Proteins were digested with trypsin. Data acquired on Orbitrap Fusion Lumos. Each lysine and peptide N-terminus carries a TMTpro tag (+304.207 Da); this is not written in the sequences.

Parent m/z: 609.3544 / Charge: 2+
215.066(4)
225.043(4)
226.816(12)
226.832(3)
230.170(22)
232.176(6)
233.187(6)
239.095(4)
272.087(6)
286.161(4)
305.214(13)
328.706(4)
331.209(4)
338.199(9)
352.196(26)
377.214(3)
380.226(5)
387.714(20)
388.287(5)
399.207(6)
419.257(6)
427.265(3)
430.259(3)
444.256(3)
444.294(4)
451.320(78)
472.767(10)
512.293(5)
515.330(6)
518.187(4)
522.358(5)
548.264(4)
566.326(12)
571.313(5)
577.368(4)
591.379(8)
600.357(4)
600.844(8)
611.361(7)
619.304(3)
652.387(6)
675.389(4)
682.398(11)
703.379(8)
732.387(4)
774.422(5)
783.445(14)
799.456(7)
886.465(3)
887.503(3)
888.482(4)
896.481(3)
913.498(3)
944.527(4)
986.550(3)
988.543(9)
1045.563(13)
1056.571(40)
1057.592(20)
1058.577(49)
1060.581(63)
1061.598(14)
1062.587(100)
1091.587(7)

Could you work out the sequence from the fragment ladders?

The precursor ion (m/z 609.3544, charge 2+) has a neutral mass of 1216.694 Da.

In the y series, reading runs from the C-terminus and begins at water plus a proton (19.018):
y ion 331.209: +312.191 = possibly R + R
y ion 444.294: +113.085 = L/I
y ion 515.330: +71.036 = A
y ion 652.387: +137.057 = H
y ion 799.456: +147.069 = F
How far from the last y ion to MH+? 418.25 = N with the terminal +304.21

We read the b series from the N-terminus, starting from a proton (1.007):
b1 419.257: +418.250 = N with the terminal +304.21
b2 566.326: +147.069 = F
b3 703.379: +137.053 = H
b4 774.422: +71.043 = A
b5 887.503: +113.081 = L/I
b6 944.527: +57.024 = G
The last b ion falls 255.16 short of MH+ minus water, which corresponds to tentatively R + V, order unknown

Putting the steps together: NFHALG[255.16]. This is not a full sequence. I and L are not distinguished.

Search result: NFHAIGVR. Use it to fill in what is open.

255.16 = VR (calculated 255.170)
Whole peptide: calculated 1216.700 Da, measured 1216.694.

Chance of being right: 99%
Annotation: whole tag (305.21) | y3 (331.21) | b4^2 (387.71) | b1 (419.26) | y4-17 (427.27) | b5^2 (444.26) | y4 (444.29) | b6^2 (472.77) | y5 (515.33) | b2 (566.33) | prec-18^2 (600.36) | prec-17^2 (600.84) | y6 (652.39) | a3 (675.39) | b3 (703.38) | b4 (774.42) | y7 (799.46) | b5 (887.50) | b6 (944.53)